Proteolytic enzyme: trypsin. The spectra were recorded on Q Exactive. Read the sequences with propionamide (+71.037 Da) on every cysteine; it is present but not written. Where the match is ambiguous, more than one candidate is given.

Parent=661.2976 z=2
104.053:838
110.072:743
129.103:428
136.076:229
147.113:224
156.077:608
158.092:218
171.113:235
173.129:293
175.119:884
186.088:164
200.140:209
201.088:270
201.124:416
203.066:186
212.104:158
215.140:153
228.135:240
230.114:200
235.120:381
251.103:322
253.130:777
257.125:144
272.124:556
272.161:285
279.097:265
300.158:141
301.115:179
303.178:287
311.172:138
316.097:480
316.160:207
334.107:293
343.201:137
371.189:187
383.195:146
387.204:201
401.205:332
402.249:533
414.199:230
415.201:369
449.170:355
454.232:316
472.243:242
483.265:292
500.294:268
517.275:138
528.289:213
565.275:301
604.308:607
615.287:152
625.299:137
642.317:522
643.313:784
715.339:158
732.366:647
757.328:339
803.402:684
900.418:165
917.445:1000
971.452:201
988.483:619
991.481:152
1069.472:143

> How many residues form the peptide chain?
The peptide has 13 residues.

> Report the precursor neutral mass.
1320.581 Da, found by subtracting 1.00728 from the m/z and multiplying the difference by 2.

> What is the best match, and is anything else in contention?
1. DSMANAQSDVGAR	near certain

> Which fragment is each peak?
y1 at 175.119; y3 at 303.178; y4 at 402.249; y5 at 517.275; y6 at 604.308; y7 at 732.366; y8 at 803.402; y9 at 917.445; y10 at 988.483; b2 at 203.066; b3 at 334.107; y1-NH3 at 158.092; y7-NH3 at 715.339; y9-NH3 at 900.418; y10-NH3 at 971.452; b3-H2O at 316.097; int VGA at 228.135; int ANA at 257.125; int DVG at 272.124; Imm-M at 104.053